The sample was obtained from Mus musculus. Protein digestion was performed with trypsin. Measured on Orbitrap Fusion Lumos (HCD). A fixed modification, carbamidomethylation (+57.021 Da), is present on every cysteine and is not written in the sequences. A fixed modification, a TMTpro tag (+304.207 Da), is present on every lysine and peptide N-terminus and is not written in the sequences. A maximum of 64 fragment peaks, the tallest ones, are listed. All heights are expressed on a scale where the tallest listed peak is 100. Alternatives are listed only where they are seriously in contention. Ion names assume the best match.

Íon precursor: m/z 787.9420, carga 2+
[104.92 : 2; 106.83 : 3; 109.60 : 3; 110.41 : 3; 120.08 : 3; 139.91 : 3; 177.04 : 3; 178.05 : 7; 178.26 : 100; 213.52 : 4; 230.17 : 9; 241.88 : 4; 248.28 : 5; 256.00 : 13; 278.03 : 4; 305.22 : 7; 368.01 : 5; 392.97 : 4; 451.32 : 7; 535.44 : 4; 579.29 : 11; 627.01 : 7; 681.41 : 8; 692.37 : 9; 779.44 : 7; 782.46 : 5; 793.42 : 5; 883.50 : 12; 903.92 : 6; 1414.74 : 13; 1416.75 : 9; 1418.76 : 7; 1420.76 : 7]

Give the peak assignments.
- y1 +K, 451.32
- y3 +TE, 681.41
- y4 +T, 782.46
- y5 +T, 883.50
- b2 +CN, 579.29
- b3 +I, 692.37
- b4 +T, 793.42
- precursor-NH3++, 779.44
- whole tag, 305.22

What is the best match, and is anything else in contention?
CNITTTEK
P(correct): 99%

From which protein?
Titin (Ttn, A2ASS6), residues 8802 to 8809.

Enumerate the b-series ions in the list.
b2, b3 and b4.